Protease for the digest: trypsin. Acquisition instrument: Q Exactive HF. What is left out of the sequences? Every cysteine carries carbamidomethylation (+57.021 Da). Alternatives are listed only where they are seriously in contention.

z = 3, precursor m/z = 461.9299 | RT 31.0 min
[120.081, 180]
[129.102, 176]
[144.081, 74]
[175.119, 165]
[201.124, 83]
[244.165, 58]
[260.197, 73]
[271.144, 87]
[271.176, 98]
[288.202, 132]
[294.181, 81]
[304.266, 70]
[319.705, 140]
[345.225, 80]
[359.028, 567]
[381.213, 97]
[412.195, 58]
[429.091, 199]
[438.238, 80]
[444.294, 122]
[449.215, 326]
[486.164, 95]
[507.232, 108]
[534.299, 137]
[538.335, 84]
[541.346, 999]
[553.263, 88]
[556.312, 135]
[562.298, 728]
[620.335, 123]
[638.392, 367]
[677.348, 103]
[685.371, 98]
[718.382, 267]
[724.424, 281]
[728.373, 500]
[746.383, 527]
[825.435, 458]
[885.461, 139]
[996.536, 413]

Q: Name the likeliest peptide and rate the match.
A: RYELPSPPVAVR (0.99)

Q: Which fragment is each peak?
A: y1 at 175.119; y5²⁺ at 271.176; internal-PPV at 294.181; y6²⁺ at 319.705; y3 at 345.225; internal-SPPV at 381.213; y4 at 444.294; b3 at 449.215; y5 at 541.346; b4 at 562.298; y6 at 638.392; b6-H2O at 728.373; b6 at 746.383; b7-H2O at 825.435

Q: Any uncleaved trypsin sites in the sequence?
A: The peptide has 1, after R1.

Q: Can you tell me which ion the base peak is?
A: m/z 541.346 corresponds to y5, i.e. the last 5 residues (PVAVR), charge 1+.